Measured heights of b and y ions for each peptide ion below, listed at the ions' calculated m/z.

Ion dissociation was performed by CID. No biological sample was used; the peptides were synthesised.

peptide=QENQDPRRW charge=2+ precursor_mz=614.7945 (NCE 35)
205.097 5 y1
258.108 8 b2
307.680 100 y4²⁺
361.198 34 y2
365.193 2 y5²⁺
372.151 15 b3
429.222 8 y6²⁺
486.244 94 y7²⁺
500.210 13 b4
512.750 53 b8²⁺
517.299 3 y3
550.765 11 y8²⁺
712.290 9 b6
729.379 5 y5
857.438 2 y6
868.391 6 b7
971.481 3 y7
1024.492 2 b8

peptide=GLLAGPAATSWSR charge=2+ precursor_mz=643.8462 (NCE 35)
262.151 3 y2
284.197 18 b3
354.177 1 y6²⁺
355.234 20 b4
412.255 30 b5
438.222 6 y8²⁺
448.230 6 y3
466.733 5 y9²⁺
502.251 19 y10²⁺
509.308 2 b6
535.262 10 y4
558.793 44 y11²⁺
580.345 9 b7
615.336 2 y12²⁺
636.310 24 y5
651.382 5 b8
707.347 13 y6
752.430 11 b9
778.384 9 y7
839.462 4 b10
875.437 100 y8
932.458 91 y9
1003.496 34 y10
1025.542 3 b11
1112.573 2 b12
1116.580 2 y11
1229.664 1 y12

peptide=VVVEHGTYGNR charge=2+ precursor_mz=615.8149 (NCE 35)
175.119 1 y1
199.144 8 b2
289.162 1 y2
298.213 5 b3
311.171 1 b6²⁺
346.183 7 y3
402.691 41 y7²⁺
427.255 5 b4
467.212 12 y8²⁺
509.247 11 y4
516.747 100 y9²⁺
564.314 25 b5
566.281 15 y10²⁺
610.294 8 y5
621.336 1 b6
667.316 78 y6
722.383 5 b7
804.375 63 y7
885.446 4 b8
933.417 32 y8
942.468 1 b9
1032.486 24 y9
1056.511 3 b10
1131.554 1 y10

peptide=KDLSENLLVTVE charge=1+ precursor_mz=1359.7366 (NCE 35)
444.245 1 b4
447.245 1 y4
560.329 1 y5
573.288 2 b5
673.413 1 y6
687.331 3 b6
787.456 1 y7
800.415 11 b7
913.499 26 b8
916.499 1 y8
1003.531 1 y9
1012.567 100 b9
1113.615 34 b10
1116.615 1 y10
1212.683 92 b11
1231.642 1 y11

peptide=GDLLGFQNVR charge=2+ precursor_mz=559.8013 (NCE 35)
173.056 1 b2
175.119 3 y1
274.187 3 y2
286.140 25 b3
332.182 1 y5²⁺
360.693 1 y6²⁺
388.230 11 y3
399.224 24 b4
417.235 15 y7²⁺
456.245 10 b5
473.777 14 y8²⁺
516.289 18 y4
531.291 3 y9²⁺
603.314 10 b6
663.357 21 y5
720.379 100 y6
731.372 6 b7
833.463 13 y7
845.415 2 b8
944.484 6 b9
946.547 1 y8
1061.574 1 y9

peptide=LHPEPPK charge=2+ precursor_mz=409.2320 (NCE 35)
147.113 9 y1
239.126 1 b4²⁺
244.166 4 y2
251.150 88 b2
284.160 2 y5²⁺
336.179 4 b6²⁺
341.218 26 y3
348.203 5 b3
352.690 6 y6²⁺
470.261 4 y4
477.246 11 b4
567.314 100 y5
574.298 7 b5
671.351 4 b6
704.373 3 y6

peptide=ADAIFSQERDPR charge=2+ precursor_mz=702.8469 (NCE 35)
258.108 1 b3
272.172 41 y2
371.193 1 b4
387.199 1 y3
444.220 1 y7²⁺
518.261 1 b5
543.300 1 y4
567.265 1 b10²⁺
574.296 1 y9²⁺
605.293 1 b6
609.815 7 y10²⁺
667.328 1 y11²⁺
672.342 1 y5
733.352 1 b7
862.394 1 b8
1034.501 1 y8
1133.522 100 b10
1147.585 1 y9
1218.623 1 y10
1230.575 1 b11
1333.650 1 y11

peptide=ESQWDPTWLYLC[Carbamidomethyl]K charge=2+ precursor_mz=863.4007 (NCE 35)
307.143 6 y2
345.140 3 b3
420.228 9 y3
441.731 1 y6²⁺
492.255 1 y7²⁺
531.220 6 b4
540.781 3 y8²⁺
583.291 29 y4
598.294 1 y9²⁺
646.247 15 b5
691.334 5 y10²⁺
696.375 27 y5
743.299 3 b6
755.363 11 y11²⁺
798.879 4 y12²⁺
844.347 14 b7
882.454 11 y6
983.502 3 y7
1030.427 7 b8
1080.555 100 y8
1143.510 10 b9
1195.582 49 y9
1306.574 8 b10
1381.661 21 y10
1419.658 5 b11
1509.719 1 y11
1579.689 4 b12
1596.752 1 y12

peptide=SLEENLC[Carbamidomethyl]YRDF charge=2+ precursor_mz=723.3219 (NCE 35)
281.113 20 y2
330.166 8 b3
380.658 1 y5²⁺
437.200 75 y6²⁺
437.214 75 y3
459.209 10 b4
494.221 1 y7²⁺
558.743 2 y8²⁺
573.251 9 b5
583.269 22 b9²⁺
600.278 63 y4
623.264 50 y9²⁺
640.782 98 b10²⁺
686.336 34 b6
760.308 100 y5
846.366 15 b7
873.392 29 y6
987.435 35 y7
1009.430 24 b8
1116.478 30 y8
1165.531 50 b9
1245.521 19 y9
1280.558 5 b10

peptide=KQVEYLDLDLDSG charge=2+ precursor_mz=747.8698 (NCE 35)
257.161 1 b2
278.098 5 y3
356.229 6 b3
381.213 1 b6²⁺
391.182 5 y4
485.272 12 b4
495.269 2 b8²⁺
506.209 12 y5
552.782 6 b9²⁺
609.324 12 b10²⁺
619.293 11 y6
648.335 25 b5
666.838 28 b11²⁺
710.354 100 b12²⁺
734.320 18 y7
761.419 37 b6
847.404 13 y8
876.446 20 b7
989.530 43 b8
1010.468 12 y9
1104.557 26 b9
1139.510 7 y10
1217.641 26 b10
1238.579 2 y11
1332.668 11 b11
1366.637 1 y12